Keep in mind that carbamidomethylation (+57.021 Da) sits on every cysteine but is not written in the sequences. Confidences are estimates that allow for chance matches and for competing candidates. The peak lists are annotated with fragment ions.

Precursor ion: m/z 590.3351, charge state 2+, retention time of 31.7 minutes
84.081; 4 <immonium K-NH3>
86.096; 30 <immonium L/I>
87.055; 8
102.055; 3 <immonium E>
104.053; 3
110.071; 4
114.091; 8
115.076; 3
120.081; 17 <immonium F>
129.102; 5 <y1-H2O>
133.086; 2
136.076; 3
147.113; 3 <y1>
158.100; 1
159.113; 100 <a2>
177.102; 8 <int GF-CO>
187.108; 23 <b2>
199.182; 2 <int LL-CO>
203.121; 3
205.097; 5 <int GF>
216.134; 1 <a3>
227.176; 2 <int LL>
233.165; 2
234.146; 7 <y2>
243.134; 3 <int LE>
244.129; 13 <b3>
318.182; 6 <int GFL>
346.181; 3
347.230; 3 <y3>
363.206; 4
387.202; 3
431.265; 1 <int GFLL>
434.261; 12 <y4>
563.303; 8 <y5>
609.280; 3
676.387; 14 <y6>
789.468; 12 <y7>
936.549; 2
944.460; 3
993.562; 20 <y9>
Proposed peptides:
1. SVGFLLESLSK (99%)
Modified residues: none; Formula: C54H90N12O17; Error: +0.8 ppm; Matched intensity: 84%; Bond coverage: 9 of 10; Measured neutral mass: 1178.656 Da

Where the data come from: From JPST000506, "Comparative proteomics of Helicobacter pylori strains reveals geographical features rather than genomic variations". Sample details: organism: Helicobacter pylori. Peptides were generated by digestion with trypsin.